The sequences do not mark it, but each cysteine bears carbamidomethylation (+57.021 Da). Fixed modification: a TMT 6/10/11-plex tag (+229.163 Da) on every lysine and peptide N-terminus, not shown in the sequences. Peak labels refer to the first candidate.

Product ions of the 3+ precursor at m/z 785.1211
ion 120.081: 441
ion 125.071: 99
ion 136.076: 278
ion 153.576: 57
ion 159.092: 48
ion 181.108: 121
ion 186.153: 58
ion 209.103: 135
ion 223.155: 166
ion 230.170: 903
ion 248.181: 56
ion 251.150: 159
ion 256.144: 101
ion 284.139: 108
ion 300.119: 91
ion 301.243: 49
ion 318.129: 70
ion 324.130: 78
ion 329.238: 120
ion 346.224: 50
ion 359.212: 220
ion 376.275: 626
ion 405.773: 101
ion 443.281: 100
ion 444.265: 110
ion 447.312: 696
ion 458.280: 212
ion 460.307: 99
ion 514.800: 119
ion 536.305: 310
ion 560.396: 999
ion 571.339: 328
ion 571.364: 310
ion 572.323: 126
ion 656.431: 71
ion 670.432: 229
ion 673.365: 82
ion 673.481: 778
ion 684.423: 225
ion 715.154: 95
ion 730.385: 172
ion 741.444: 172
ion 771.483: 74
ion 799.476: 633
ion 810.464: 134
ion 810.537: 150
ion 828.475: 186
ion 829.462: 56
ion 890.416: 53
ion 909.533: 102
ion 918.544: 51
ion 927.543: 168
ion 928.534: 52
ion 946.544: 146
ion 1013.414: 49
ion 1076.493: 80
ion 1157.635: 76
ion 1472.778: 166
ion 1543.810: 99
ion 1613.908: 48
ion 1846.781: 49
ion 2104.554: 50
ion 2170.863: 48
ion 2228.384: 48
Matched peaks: 376.275: y1 +K, 447.312: y2 +A, 560.396: y3 +L, 673.481: y4 +L, 810.537: y5 +H, 405.773: y5^2, 329.238: b1 +V, 443.281: b2 +N, 571.339: b3 +Q, 684.423: b4 +I, 741.444: b5 +G, 828.475: b6 +S, 927.543: b7 +V, 1157.635: b9 +TE, 1472.778: b12 +SID, 1543.810: b13 +A, 810.464: b6-H2O, 909.533: b7-H2O, 301.243: a1, 656.431: a4, 181.108: internal AH-CO, 209.103: internal AH, 223.155: internal HL-CO, 251.150: internal HL, 300.119: internal TES-H2O, 318.129: internal TES, 324.130: internal DAH, 230.170: cleaved tag
Sequence: VNQIGSVTESIDAHLLAK (99%)
Monoisotopic mass: 2352.3419 Da | Precursor error: -0.2 ppm | Share of listed intensity explained: 59% | Cleavages seen: 14 of 17 | Precursor neutral mass: 2352.341 Da

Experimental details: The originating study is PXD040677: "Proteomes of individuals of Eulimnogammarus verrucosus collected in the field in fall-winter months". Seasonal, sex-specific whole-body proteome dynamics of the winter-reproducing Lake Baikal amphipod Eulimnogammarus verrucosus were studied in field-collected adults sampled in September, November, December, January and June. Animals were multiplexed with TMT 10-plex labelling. Sample conditions: organism: Eulimnogammarus verrucosus; material: whole body; setting: lake littoral, field collected. Protein cleavage by trypsin. Spectra were acquired on Q Exactive HF. These are deconvoluted peaks, so an ion of higher charge, the precursor included, can appear at its 1+ m/z.